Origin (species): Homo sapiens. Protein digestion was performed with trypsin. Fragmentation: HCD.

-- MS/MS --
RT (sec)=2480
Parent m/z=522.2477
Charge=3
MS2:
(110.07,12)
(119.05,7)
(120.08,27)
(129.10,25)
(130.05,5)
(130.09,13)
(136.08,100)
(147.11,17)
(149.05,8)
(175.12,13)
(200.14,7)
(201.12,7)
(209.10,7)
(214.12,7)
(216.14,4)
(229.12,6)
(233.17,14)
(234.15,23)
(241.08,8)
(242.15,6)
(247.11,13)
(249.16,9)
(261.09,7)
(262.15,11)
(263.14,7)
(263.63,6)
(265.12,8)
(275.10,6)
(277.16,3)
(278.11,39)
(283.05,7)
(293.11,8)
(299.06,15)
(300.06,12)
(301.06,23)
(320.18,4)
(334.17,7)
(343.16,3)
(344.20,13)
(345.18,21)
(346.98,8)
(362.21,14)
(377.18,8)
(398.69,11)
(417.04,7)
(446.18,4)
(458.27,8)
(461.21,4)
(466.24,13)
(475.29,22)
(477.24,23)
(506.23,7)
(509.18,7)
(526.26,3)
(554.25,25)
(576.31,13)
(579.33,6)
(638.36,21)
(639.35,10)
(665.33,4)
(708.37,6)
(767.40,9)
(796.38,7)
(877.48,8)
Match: YNVEYQEYLQSK as its M+1 isotope (about even, 55%); YNVEYQ[Deamidated]EYLQSK (less likely, 30%)
The extra dalton could be deamidation or an isotope peak.
Peaks accounted for for the first candidate: immonium Y (136.08), b2 (278.11), y1-18 (129.10), y2 (234.15), y4 (475.29), y3-17 (345.18), y5 (638.36), y1 (147.11), y3 (362.21), y3-18 (344.20), y1-17 (130.09), int. YL-28 (249.16), y6 (767.40), int. EY (293.11), int. EY-28 (265.12), b3 (377.18), b4 (506.23), b2-17 (261.09), int. VE-28 (201.12), int. NV (214.12), int. VE (229.12), int. LQ (242.15), int. EY-18 (275.10), y2-18 (216.14), int. NVE (343.16), int. YL (277.16)